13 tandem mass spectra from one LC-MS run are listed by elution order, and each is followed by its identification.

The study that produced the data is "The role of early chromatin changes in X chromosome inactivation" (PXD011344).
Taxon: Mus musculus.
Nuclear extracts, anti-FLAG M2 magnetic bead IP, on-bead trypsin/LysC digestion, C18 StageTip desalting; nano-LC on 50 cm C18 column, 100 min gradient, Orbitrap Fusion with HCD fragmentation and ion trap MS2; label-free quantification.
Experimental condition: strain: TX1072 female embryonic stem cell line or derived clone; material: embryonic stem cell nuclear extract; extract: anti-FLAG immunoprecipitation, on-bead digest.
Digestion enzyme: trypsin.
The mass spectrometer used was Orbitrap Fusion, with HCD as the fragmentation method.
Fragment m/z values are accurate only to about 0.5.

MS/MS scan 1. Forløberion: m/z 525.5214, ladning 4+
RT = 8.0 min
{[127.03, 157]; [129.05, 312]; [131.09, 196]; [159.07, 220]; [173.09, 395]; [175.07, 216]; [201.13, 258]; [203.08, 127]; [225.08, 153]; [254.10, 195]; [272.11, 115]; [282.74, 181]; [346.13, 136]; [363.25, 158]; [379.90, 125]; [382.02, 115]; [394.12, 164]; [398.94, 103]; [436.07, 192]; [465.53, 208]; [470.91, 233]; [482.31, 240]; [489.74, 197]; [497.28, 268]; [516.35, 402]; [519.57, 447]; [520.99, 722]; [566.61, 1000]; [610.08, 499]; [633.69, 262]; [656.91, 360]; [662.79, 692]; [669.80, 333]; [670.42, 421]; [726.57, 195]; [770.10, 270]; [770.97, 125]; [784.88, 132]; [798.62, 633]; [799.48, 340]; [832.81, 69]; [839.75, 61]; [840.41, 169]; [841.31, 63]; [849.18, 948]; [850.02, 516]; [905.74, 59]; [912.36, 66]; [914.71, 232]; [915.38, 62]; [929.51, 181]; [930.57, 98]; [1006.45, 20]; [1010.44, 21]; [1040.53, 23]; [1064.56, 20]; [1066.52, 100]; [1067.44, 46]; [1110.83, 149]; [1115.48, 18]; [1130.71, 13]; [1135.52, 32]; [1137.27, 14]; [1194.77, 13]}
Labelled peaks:
346.13	y4
929.51	y9
465.53	y9 2+
1066.52	y10
1194.77	y11
398.94	y11 3+
669.80	y13 2+
726.57	y14 2+
770.10	y15 2+
798.62	y16 2+
849.18	y17 2+
566.61	y17 3+
914.71	y18 2+
610.08	y18 3+
662.79	y20 3+
201.13	b2
272.11	b3
129.05	y1-H2O
912.36	y9-NH3
254.10	b3-H2O
173.09	a2
520.99	parent-H2O 4+
930.57	y9 isotope
1067.44	y10 isotope
Peptide: LSAMTGSIGSKHPSRQDAAGK
Certainty: 0.99
Modifications: none; Error: -1.2 ppm; Share of listed intensity explained: 53%

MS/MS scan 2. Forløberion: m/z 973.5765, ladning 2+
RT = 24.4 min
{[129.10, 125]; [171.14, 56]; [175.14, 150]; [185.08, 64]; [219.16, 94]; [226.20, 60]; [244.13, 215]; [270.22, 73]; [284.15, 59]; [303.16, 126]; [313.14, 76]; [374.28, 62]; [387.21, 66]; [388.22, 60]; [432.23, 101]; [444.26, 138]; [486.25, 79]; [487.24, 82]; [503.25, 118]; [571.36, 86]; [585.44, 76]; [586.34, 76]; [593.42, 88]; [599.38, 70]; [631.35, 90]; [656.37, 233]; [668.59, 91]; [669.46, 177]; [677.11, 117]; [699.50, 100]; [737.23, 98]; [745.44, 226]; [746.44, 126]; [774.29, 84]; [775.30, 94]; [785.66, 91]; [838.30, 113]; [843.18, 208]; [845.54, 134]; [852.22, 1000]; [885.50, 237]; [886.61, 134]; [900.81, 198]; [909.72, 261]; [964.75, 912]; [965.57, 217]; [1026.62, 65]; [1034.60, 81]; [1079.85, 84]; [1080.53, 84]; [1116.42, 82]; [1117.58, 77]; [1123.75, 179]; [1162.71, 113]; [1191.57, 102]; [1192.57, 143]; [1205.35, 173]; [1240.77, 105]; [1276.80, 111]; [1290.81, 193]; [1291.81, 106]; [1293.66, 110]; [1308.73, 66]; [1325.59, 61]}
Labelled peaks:
244.13	y2
444.26	y4
656.37	y6
1308.73	y12
185.08	b2
1034.60	b10
1162.71	b11
1290.81	b12
852.22	b16 2+
129.10	y1-H2O
226.20	y2-H2O
270.22	a3
964.75	parent-H2O 2+
1291.81	b12 isotope
Peptide: LALPSRPGLEKKPDSLPK
Certainty: 0.90
Modifications: none; Error: +1.2 ppm; Share of listed intensity explained: 37%

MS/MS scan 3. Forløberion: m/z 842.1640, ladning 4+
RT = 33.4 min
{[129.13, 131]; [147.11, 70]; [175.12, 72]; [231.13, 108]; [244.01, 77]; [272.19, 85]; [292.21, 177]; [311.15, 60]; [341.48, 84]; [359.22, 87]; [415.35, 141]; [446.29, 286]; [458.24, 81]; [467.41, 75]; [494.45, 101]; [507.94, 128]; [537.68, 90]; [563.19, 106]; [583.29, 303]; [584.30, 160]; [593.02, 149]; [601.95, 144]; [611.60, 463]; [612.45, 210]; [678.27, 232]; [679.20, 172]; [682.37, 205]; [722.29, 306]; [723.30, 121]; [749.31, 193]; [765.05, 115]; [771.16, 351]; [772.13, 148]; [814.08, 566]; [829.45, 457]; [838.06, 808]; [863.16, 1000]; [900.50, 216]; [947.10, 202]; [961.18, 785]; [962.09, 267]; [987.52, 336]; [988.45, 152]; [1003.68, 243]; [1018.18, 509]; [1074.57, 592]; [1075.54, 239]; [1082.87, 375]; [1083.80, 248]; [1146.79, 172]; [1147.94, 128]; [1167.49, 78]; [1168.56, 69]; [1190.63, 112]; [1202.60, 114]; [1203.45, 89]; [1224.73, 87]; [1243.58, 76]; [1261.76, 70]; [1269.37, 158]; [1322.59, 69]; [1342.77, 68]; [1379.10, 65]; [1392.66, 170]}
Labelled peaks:
175.12	y1
272.19	y2
359.22	y3
446.29	y4
583.29	y5
292.21	y5 2+
682.37	y6
829.45	y7
415.35	y7 2+
900.50	y8
987.52	y9
494.45	y9 2+
1074.57	y10
1202.60	y11
601.95	y11 2+
1167.49	y22 2+
563.19	b4
678.27	b5
749.31	b6
467.41	b8 2+
771.16	b14 2+
863.16	b16 2+
961.18	b18 2+
1018.18	b19 2+
1082.87	b20 2+
722.29	b20 3+
1146.79	b21 2+
765.05	b21 3+
1269.37	b24 2+
1392.66	b26 2+
1224.73	b23-H2O 2+
129.13	a1
838.06	parent-H2O 4+
988.45	y9 isotope
1075.54	y10 isotope
1203.45	y11 isotope
Peptide: RQYDDAPSVPRGPTPSPVNEQSSAFVHSSPR
Certainty: 0.99
Modifications: none; Error: +2.5 ppm; Share of listed intensity explained: 69%

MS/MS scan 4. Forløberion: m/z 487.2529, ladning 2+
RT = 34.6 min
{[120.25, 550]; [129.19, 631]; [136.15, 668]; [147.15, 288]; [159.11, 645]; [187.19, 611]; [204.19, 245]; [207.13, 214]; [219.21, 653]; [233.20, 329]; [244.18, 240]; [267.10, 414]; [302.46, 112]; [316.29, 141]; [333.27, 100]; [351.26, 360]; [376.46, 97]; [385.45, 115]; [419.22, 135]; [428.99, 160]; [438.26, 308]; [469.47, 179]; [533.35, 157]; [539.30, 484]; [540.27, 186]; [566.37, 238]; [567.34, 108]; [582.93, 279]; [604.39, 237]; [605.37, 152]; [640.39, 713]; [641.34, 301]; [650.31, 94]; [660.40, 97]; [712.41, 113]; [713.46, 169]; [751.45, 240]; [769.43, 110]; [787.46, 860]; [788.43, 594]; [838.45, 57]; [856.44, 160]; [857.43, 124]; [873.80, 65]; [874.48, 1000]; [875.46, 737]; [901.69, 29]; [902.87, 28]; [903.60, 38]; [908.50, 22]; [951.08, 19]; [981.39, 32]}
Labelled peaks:
147.15	y1
204.19	y2
351.26	y3
438.26	y4
539.30	y5
640.39	y6
787.46	y7
874.48	y8
187.19	b2
129.19	y1-H2O
333.27	y3-H2O
769.43	y7-H2O
385.45	y7-H2O 2+
856.44	y8-H2O
316.29	b3-H2O
159.11	a2
120.25	F immonium
540.27	y5 isotope
641.34	y6 isotope
Peptide: VSFTTSFGK
Certainty: 0.99
Modifications: none; Error: -0.4 ppm; Share of listed intensity explained: 53%

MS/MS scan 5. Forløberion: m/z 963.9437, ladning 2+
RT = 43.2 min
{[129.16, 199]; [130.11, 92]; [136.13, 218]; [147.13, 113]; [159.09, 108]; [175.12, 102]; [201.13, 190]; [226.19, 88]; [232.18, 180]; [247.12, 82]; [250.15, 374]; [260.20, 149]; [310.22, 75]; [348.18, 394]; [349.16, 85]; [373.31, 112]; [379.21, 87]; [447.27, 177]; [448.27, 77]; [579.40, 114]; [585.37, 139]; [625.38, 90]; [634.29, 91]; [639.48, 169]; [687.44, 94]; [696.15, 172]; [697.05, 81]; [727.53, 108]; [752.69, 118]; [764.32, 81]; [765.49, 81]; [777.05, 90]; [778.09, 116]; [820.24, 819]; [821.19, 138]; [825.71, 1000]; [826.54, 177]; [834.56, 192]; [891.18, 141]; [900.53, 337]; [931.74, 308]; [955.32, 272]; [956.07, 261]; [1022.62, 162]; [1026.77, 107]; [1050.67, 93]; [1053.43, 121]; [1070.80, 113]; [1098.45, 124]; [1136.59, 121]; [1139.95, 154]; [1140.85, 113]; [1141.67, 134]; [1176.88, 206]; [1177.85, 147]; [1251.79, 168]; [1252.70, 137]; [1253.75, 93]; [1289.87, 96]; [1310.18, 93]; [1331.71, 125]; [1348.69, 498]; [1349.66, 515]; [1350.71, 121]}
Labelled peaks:
147.13	y1
260.20	y2
373.31	y3
625.38	y5
1022.62	y8
1136.59	y9
777.05	y12 2+
825.71	y13 2+
834.56	b13 2+
129.16	y1-H2O
250.15	a2
136.13	Y immonium
159.09	W immonium
Peptide: NYPTEWNHMEHDLLK
Certainty: 0.99
Modifications: none; Error: -0.1 ppm; Share of listed intensity explained: 25%

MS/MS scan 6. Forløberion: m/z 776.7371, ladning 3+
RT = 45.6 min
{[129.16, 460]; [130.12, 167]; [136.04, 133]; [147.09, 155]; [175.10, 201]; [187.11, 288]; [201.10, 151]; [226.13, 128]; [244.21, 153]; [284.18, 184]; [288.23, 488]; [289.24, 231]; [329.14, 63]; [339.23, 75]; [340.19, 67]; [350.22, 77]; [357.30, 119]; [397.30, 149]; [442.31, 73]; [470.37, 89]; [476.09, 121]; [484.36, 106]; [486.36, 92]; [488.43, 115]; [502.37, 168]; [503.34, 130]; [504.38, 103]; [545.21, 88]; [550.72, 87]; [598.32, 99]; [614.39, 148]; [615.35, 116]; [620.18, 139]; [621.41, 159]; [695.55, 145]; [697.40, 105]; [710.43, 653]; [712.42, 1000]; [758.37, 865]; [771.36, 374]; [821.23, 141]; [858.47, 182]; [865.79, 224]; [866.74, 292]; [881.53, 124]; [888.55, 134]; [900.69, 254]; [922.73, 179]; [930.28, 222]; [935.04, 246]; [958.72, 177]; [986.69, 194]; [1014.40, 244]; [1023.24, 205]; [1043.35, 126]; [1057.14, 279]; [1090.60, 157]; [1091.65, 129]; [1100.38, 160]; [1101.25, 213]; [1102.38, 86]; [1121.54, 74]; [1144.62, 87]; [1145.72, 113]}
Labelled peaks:
147.09	y1
284.18	y2
484.36	y4
1090.60	y10
614.39	y11 2+
865.79	y15 2+
930.28	y16 2+
1043.35	y18 2+
244.21	b2
357.30	b3
470.37	b4
598.32	b5
858.47	b7
866.74	b15 2+
958.72	b17 2+
1023.24	b18 2+
129.16	y1-H2O
226.13	b2-H2O
339.23	b3-H2O
329.14	a3
986.69	y17 2+ or b8
Peptide: KDIIKFLQDHGSDSFLAEHK
Certainty: 0.99
Modifications: none; Error: -0.7 ppm; Share of listed intensity explained: 28%

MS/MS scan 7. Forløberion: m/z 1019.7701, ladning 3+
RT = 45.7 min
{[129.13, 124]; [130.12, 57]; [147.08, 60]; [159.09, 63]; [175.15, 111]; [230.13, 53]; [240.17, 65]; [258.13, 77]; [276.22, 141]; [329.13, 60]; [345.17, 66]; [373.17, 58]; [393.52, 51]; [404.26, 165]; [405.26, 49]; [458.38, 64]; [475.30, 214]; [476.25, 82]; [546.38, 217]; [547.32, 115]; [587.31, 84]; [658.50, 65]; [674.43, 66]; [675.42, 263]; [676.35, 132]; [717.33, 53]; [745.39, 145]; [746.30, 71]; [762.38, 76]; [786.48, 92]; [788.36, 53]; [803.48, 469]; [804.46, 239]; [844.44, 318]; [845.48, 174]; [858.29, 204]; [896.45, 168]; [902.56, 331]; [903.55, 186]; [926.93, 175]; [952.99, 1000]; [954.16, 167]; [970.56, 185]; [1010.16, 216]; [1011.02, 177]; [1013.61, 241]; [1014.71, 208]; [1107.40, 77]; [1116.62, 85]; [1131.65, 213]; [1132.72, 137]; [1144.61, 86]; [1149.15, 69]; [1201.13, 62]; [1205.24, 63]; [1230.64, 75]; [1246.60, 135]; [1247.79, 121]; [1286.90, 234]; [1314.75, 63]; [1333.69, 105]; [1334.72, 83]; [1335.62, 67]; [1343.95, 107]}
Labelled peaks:
175.15	y1
276.22	y2
404.26	y3
475.30	y4
546.38	y5
675.42	y6
803.48	y7
902.56	y8
1131.65	y10
1333.69	y12
1107.40	y20 2+
587.31	b5
674.43	b6
745.39	b7
373.17	b7 2+
844.44	b8
786.48	y7-NH3
1013.61	y9-NH3
240.17	b2-H2O
717.33	a7
1246.60	b12 or y11
405.26	y3 isotope
476.25	y4 isotope
676.35	y6 isotope
746.30	b7 isotope
804.46	y7 isotope
845.48	b8 isotope
903.55	y8 isotope
1132.72	y10 isotope
1334.72	y12 isotope
Peptide: KEAEESAVCAVEDMECSDTQVQEAAQTR
Certainty: 0.99
Modifications: none; Error: -4.1 ppm; Share of listed intensity explained: 51%

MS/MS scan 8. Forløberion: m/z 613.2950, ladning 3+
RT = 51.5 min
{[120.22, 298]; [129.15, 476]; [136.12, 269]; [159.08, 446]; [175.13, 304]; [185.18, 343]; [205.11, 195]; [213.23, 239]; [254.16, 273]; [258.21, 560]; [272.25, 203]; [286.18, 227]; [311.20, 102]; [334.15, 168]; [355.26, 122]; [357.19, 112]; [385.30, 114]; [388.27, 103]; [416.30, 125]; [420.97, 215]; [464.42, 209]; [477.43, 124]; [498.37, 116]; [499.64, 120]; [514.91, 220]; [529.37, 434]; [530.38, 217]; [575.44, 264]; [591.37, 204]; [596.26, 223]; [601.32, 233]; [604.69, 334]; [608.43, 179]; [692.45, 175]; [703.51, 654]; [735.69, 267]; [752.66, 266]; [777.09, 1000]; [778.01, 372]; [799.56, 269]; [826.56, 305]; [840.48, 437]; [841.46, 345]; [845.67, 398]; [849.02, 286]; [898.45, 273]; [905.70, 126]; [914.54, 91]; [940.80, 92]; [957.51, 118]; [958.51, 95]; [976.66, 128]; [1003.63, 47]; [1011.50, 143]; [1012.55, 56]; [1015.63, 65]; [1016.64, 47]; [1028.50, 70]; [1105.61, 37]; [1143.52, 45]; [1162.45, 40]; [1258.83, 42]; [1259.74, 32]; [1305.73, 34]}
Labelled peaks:
175.13	y1
464.42	y4
957.51	y8
1028.50	y9
514.91	y9 2+
1143.52	y10
1258.83	y11
703.51	y12 2+
777.09	y13 2+
826.56	y14 2+
286.18	b2
1011.50	y9-NH3
258.21	a2
120.22	F immonium
159.08	W immonium
1012.55	y9-NH3 isotope
1259.74	y11 isotope
Peptide: WVFFDDAHVKEMGTR
Certainty: 0.99
Modifications: none; Error: +0.8 ppm; Share of listed intensity explained: 33%

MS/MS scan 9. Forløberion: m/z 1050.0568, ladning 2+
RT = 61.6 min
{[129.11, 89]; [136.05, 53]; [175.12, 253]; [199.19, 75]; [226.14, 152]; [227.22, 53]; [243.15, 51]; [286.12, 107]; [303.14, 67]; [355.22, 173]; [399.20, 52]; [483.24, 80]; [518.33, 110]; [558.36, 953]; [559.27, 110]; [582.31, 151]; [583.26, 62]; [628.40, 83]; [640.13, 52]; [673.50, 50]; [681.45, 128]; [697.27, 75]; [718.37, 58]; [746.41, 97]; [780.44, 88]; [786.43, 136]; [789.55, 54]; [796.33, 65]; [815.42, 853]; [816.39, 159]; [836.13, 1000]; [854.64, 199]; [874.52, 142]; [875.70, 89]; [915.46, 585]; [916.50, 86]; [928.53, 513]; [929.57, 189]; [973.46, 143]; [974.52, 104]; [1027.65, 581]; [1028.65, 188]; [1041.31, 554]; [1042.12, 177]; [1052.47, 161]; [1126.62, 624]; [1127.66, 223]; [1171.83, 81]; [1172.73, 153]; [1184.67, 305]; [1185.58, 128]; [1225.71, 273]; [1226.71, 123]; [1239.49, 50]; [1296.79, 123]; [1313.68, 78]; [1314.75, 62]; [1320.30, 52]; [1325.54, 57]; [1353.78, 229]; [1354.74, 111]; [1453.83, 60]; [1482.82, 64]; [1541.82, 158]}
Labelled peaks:
175.12	y1
303.14	y2
558.36	y5
673.50	y6
786.43	y7
915.46	y8
836.13	y15 2+
227.22	b2
1184.67	b11
1313.68	b12
1541.82	b14
399.20	y3-NH3
1453.83	y13-NH3
796.33	b8-H2O
199.19	a2
286.12	y2-NH3 or a3
1041.31	parent-H2O 2+
559.27	y5 isotope
916.50	y8 isotope
1185.58	b11 isotope
1314.75	b12 isotope
Peptide: LISDTVGQRVDEIDAAIQR
Certainty: 0.90
Modifications: none; Error: -1.3 ppm; Share of listed intensity explained: 41%

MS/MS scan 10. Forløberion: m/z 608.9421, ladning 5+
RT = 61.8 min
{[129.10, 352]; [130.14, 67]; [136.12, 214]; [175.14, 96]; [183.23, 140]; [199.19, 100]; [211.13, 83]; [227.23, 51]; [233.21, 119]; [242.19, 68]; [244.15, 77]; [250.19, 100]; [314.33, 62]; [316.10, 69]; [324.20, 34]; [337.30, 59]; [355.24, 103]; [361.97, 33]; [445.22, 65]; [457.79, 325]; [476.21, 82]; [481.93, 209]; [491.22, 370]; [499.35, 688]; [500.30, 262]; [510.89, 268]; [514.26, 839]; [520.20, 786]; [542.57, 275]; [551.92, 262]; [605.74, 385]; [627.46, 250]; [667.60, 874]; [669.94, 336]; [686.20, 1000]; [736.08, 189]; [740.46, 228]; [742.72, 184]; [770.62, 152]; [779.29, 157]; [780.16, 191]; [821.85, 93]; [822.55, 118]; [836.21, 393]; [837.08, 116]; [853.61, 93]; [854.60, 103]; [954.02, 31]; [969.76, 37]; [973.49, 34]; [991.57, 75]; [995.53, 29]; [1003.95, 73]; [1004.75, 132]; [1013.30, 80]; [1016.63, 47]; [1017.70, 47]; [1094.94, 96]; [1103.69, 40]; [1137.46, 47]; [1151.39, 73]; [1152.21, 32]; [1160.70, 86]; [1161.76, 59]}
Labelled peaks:
175.14	y1
499.35	y4
250.19	y4 2+
627.46	y5
314.33	y5 2+
740.46	y6
853.61	y7
1016.63	y8
1103.69	y9
1160.70	y10
686.20	y12 2+
457.79	y12 3+
742.72	y13 2+
854.60	y15 2+
667.60	b10 2+
736.08	b11 2+
779.29	b12 2+
520.20	b12 3+
836.21	b13 2+
969.76	b16 2+
1013.30	b17 2+
1094.94	b18 2+
770.62	b12-H2O 2+
822.55	a6
605.74	parent-H2O 5+
136.12	Y immonium
500.30	y4 isotope
1161.76	y10 isotope
Peptide: FFRDRQELLQHSLPLGSYLLKPVQR
Certainty: 0.99
Modifications: none; Error: -1.0 ppm; Share of listed intensity explained: 59%

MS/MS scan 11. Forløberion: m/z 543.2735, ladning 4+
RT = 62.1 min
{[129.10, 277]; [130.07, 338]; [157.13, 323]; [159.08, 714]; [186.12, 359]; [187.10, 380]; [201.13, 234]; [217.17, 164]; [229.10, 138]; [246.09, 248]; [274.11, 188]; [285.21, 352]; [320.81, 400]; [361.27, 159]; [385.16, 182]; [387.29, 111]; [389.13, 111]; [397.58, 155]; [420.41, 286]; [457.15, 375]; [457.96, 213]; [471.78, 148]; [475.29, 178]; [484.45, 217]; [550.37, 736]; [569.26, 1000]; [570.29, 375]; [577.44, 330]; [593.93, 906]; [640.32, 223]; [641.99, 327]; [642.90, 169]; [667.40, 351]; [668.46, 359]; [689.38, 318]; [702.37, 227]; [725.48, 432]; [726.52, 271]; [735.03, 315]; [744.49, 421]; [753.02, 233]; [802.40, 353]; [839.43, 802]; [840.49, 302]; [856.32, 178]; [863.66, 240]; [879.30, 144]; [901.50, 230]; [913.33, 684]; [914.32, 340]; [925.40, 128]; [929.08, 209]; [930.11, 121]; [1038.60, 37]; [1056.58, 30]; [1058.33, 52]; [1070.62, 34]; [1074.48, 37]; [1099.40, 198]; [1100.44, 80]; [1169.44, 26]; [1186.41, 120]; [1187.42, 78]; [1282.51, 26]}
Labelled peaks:
839.43	y7
420.41	y7 2+
577.44	y10 2+
1282.51	y11
641.99	y11 2+
863.66	y14 2+
929.08	y15 2+
201.13	b2
157.13	y1-H2O
702.37	y6 or b6
735.03	y12 2+ or b12 2+
159.08	W immonium
840.49	y7 isotope
Peptide: VTLMEQWENSLHGLDKNR
Certainty: 0.90
Modifications: none; Error: +0.6 ppm; Share of listed intensity explained: 25%

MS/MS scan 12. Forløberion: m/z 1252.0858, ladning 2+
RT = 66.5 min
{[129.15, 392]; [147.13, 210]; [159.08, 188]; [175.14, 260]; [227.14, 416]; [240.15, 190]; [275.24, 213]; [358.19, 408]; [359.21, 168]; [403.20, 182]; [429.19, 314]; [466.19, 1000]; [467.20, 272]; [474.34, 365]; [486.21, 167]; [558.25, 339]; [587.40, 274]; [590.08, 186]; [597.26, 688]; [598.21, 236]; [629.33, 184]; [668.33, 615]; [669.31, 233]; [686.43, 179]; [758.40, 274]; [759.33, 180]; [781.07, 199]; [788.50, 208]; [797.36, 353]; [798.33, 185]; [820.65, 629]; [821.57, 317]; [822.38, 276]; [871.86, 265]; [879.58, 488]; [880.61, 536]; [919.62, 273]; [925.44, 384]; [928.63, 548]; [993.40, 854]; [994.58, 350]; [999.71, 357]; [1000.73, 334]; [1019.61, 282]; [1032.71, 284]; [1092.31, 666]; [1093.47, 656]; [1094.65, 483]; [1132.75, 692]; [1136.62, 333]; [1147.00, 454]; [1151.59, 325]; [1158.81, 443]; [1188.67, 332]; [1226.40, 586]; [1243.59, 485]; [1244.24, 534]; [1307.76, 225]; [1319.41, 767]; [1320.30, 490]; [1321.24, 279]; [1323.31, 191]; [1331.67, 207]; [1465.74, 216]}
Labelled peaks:
147.13	y1
275.24	y2
403.20	y3
474.34	y4
587.40	y5
879.58	y7
994.58	y8
1465.74	y13
1019.61	y19 2+
1132.75	y21 2+
240.15	b2
466.19	b4
597.26	b5
668.33	b6
797.36	b7
925.44	b9
129.15	y1-H2O
781.07	y14-H2O 2+
467.20	b4 isotope
598.21	b5 isotope
669.31	b6 isotope
798.33	b7 isotope
Peptide: [-17.0265]-QQPEMAEAGLGEEGVDYELAQKK
Certainty: 0.99
Modifications: cyclisation to pyroglutamate on the N-terminus; Error: -0.6 ppm; Share of listed intensity explained: 34%

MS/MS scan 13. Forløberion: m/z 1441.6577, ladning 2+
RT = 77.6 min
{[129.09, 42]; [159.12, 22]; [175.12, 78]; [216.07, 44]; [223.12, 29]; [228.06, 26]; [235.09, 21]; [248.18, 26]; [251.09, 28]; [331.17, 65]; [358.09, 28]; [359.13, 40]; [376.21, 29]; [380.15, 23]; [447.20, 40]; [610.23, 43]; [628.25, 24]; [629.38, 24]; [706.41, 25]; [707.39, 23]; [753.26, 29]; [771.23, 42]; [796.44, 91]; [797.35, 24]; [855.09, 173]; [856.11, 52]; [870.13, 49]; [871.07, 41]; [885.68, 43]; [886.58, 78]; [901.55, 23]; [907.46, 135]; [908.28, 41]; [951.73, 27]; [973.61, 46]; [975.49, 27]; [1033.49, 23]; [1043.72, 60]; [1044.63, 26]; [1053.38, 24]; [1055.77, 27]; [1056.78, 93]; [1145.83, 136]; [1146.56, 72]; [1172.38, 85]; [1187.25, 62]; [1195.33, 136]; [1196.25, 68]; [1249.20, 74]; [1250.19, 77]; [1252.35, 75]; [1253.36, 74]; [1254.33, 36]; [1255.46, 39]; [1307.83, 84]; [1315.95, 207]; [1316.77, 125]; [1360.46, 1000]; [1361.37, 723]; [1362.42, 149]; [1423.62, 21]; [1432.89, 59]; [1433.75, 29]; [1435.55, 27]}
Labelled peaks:
248.18	y2
376.21	y3
447.20	y4
610.23	y5
796.44	y6
1056.78	y18 2+
251.09	b2
380.15	b3
771.23	b6
129.09	y1-H2O
359.13	y3-NH3
1307.83	y22-H2O 2+
753.26	b6-H2O
1195.33	b10-NH3
223.12	a2
628.25	a5
159.12	W immonium
797.35	y6 isotope
1196.25	b10-NH3 isotope
Peptide: SYEFEDLLQSSSENSRVDWYAQTK
Certainty: 0.90
Modifications: none; Error: -1.2 ppm; Share of listed intensity explained: 18%